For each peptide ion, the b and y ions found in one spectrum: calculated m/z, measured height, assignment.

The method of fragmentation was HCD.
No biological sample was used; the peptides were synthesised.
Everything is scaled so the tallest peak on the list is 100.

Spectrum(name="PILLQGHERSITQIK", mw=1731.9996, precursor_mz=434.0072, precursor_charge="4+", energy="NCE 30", msms=[(705.397, 100, "y12(2+)"), (648.855, 83, "y11(2+)"), (584.825, 77, "y10(2+)"), (147.113, 41, "y1"), (761.939, 32, "y13(2+)"), (211.144, 30, "b2"), (508.295, 26, "y13(3+)"), (324.228, 24, "b3"), (556.315, 22, "y9(2+)"), (260.197, 16, "y2"), (487.785, 16, "y8(2+)"), (371.212, 15, "y9(3+)"), (470.600, 10, "y12(3+)"), (489.303, 10, "y4"), (673.383, 8, "b12(2+)"), (437.312, 7, "b4"), (545.990, 7, "y14(3+)"), (449.258, 5, "b12(3+)"), (737.412, 5, "b13(2+)"), (390.219, 4, "y10(3+)"), (566.317, 4, "b10(2+)")])

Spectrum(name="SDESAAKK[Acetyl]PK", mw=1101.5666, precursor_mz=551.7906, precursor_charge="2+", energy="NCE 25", msms=[(450.761, 100, "y8(2+)"), (244.166, 32, "y2"), (613.403, 32, "y5"), (771.472, 32, "y7"), (386.240, 28, "y7(2+)"), (203.066, 27, "b2"), (859.416, 27, "b8"), (684.440, 25, "y6"), (147.113, 21, "y1"), (414.271, 18, "y3"), (508.275, 18, "y9(2+)"), (332.109, 14, "b3"), (900.515, 14, "y8"), (419.141, 12, "b4"), (490.178, 5, "b5"), (561.215, 5, "b6"), (689.310, 3, "b7")])

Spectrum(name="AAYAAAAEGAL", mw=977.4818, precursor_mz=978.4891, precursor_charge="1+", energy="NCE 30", msms=[(519.256, 100, "b6"), (448.219, 96, "b5"), (377.182, 70, "b4"), (306.145, 55, "b3"), (590.293, 34, "b7"), (776.357, 21, "b9"), (719.336, 9, "b8"), (143.081, 8, "b2"), (460.240, 6, "y5"), (531.277, 6, "y6"), (260.160, 5, "y3"), (389.203, 5, "y4"), (602.314, 4, "y7"), (847.394, 4, "b10"), (132.102, 3, "y1"), (203.139, 2, "y2"), (673.352, 1, "y8")])

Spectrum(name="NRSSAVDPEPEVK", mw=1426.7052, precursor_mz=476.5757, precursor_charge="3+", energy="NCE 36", msms=[(516.253, 100, "b5"), (472.277, 80, "y4"), (730.348, 36, "b7"), (246.181, 34, "y2"), (698.372, 33, "y6"), (615.321, 22, "b6"), (349.690, 16, "y6(2+)"), (445.215, 14, "b4"), (147.113, 10, "y1"), (271.151, 6, "b2"), (601.319, 6, "y5"), (813.399, 5, "y7"), (375.224, 3, "y3"), (236.642, 2, "y4(2+)"), (358.183, 2, "b3")])

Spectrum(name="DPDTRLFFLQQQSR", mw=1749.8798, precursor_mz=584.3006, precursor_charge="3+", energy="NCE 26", msms=[(646.327, 100, "y5"), (518.268, 81, "y4"), (769.907, 60, "y12(2+)"), (992.484, 53, "b8"), (496.745, 39, "b8(2+)"), (759.411, 35, "y6"), (845.415, 30, "b7"), (390.210, 26, "y3"), (712.394, 25, "y11(2+)"), (553.287, 22, "b9(2+)"), (1105.568, 20, "b9"), (906.479, 18, "y7"), (423.211, 17, "b7(2+)"), (698.347, 14, "b6"), (262.151, 12, "y2"), (380.209, 11, "y6(2+)"), (617.317, 9, "b10(2+)"), (213.087, 8, "b2"), (323.667, 8, "y5(2+)"), (661.870, 6, "y10(2+)"), (328.114, 5, "b3"), (349.677, 5, "b6(2+)"), (175.119, 4, "y1"), (453.743, 4, "y7(2+)"), (1233.626, 4, "b10"), (259.638, 3, "y4(2+)"), (681.346, 3, "b11(2+)"), (818.434, 3, "y13(2+)"), (293.135, 2, "b5(2+)")])

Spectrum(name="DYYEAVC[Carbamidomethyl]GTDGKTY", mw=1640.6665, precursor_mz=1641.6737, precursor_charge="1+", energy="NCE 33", msms=[(642.241, 100, "b5"), (901.372, 66, "y8"), (571.203, 64, "b4"), (741.341, 61, "y7"), (442.161, 44, "b3"), (279.098, 41, "b2"), (468.245, 33, "y4"), (411.224, 20, "y3"), (1000.440, 15, "y9"), (1071.478, 12, "y10"), (583.272, 10, "y5"), (182.081, 5, "y1")])

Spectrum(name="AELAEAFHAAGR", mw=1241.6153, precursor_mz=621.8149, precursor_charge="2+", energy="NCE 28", msms=[(521.775, 100, "y10(2+)"), (201.087, 77, "b2"), (314.171, 66, "b3"), (729.379, 60, "y7"), (858.422, 60, "y8"), (929.459, 56, "y9"), (658.342, 54, "y6"), (511.274, 52, "y5"), (465.233, 50, "y9(2+)"), (374.215, 34, "y4"), (385.208, 26, "b4"), (586.296, 21, "y11(2+)"), (1042.543, 21, "y10"), (429.714, 19, "y8(2+)"), (303.178, 17, "y3"), (514.251, 13, "b5"), (232.140, 11, "y2"), (585.288, 11, "b6"), (365.193, 9, "y7(2+)"), (869.415, 8, "b8"), (940.452, 5, "b9"), (175.119, 4, "y1"), (732.356, 4, "b7"), (329.675, 3, "y6(2+)"), (1011.489, 3, "b10"), (1068.511, 1, "b11")])

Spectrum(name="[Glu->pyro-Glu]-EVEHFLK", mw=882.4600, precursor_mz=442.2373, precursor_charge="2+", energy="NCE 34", msms=[(477.209, 100, "b4"), (147.113, 84, "y1"), (624.278, 53, "b5"), (407.265, 30, "y3"), (260.197, 22, "y2"), (544.324, 21, "y4"), (272.666, 13, "y4(2+)"), (673.367, 12, "y5"), (737.362, 12, "b6"), (211.108, 8, "b2"), (337.187, 5, "y5(2+)"), (386.721, 3, "y6(2+)"), (772.435, 1, "y6")])

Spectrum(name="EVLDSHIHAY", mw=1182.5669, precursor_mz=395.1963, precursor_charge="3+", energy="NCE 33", msms=[(182.081, 100, "y1"), (390.177, 60, "y3"), (421.693, 44, "y7(2+)"), (364.180, 34, "y6(2+)"), (229.118, 29, "b2"), (253.118, 29, "y2"), (842.379, 25, "y7"), (320.664, 19, "y5(2+)"), (503.261, 18, "y4"), (478.235, 17, "y8(2+)"), (727.352, 16, "y6"), (640.320, 12, "y5")])